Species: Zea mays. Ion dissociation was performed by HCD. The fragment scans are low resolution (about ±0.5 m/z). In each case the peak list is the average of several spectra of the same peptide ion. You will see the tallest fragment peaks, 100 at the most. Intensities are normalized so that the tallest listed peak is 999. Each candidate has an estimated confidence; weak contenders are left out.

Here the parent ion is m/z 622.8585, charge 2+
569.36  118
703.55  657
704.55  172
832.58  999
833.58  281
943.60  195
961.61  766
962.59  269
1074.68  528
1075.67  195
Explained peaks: y_7 at 703.55, y_7 13C at 704.55, y_8 at 832.58, y_8 13C at 833.58, y_9-H2O at 943.60, y_9 at 961.61, y_9 13C at 962.59, y_10 at 1074.68, y_10 13C at 1075.67
Assignment: AVLEEGTTVVVK
Estimated probability: 90%
Modifications: none
Chemical formula: C55H97N13O19
Theoretical neutral mass: 1243.7024 Da
Cleavages seen: 4 of 11
Order not shown by the fragments: A1-V2, G6-K12